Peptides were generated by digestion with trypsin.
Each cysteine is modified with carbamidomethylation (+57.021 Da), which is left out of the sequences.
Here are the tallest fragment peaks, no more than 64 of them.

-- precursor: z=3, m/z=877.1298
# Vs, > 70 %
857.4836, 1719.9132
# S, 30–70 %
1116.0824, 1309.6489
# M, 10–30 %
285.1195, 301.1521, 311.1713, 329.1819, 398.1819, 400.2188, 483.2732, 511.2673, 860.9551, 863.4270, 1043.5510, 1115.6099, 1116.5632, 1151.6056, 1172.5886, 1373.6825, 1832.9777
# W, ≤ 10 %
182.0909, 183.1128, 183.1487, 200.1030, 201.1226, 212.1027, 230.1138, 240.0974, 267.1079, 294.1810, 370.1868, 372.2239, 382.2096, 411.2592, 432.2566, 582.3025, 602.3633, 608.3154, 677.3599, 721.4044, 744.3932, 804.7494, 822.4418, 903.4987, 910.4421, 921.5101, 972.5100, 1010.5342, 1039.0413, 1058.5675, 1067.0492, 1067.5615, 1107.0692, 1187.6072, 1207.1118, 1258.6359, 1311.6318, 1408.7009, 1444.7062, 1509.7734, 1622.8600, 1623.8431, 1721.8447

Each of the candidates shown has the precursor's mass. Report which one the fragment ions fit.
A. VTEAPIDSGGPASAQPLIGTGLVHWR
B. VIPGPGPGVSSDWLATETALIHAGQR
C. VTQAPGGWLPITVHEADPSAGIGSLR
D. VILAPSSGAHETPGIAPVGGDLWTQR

C fits best. In terms of matched b and y ions, the counts are 1 for A, 0 for B, 16 for C and 1 for D.

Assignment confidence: 0.99
Ion assignments: 432.2566 y4+, 602.3633 y6+, 857.4836 y9+, 972.5100 y10+, 1043.5510 y11+, 1172.5886 y12+, 1309.6489 y13+, 1408.7009 y14+, 1509.7734 y15+, 1622.8600 y16+, 1719.9132 y17+, 1832.9777 y18+, 1067.0492 y21++, 201.1226 b2+, 329.1819 b3+, 400.2188 b4+, 1107.0692 y22-NH3++, 183.1128 b2-H2O+, 311.1713 b3-H2O+, 382.2096 b4-H2O+, 372.2239 a4+, 200.1030 int QA, 212.1027 int PGG, 230.1138 int TQ, 267.1079 int HE, 301.1521 int TQA, 398.1819 int PGGW, 411.2592 int PITV, 511.2673 int PGGWL, 608.3154 int PGGWLP, 677.3599 int PITVHE